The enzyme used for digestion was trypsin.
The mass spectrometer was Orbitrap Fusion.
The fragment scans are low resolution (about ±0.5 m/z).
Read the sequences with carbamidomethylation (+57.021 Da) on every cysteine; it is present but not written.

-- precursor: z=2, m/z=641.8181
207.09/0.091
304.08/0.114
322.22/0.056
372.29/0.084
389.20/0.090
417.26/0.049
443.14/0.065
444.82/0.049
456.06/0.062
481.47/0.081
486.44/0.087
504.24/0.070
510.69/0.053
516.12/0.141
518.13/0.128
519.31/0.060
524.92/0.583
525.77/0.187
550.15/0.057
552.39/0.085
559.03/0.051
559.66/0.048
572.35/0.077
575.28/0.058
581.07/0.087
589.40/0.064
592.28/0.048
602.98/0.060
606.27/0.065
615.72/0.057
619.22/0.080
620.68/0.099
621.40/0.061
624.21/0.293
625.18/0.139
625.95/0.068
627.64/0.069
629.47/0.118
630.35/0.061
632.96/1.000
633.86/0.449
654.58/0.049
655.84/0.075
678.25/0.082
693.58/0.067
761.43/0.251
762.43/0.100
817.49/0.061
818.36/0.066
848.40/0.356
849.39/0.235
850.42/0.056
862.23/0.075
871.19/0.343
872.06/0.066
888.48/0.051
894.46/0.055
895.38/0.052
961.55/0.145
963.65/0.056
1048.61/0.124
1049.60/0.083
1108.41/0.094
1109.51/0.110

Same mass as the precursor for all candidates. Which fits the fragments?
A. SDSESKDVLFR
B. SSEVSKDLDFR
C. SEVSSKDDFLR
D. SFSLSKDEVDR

Answer: D

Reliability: almost certain, 99%
Identified fragments:
207.09  a2
304.08  b3-H2O
322.22  b3
372.29  y6-H2O++ or y3-NH3
389.20  y3
417.26  b4-H2O
481.47  y8++
504.24  b5-H2O
518.13  y4
519.31  y4 isotope
524.92  y9++
632.96  parent-H2O++
761.43  y6
762.43  y6 isotope
848.40  y7
849.39  y7 isotope
894.46  b8
961.55  y8
1048.61  y9
1049.60  y9 isotope
1108.41  b10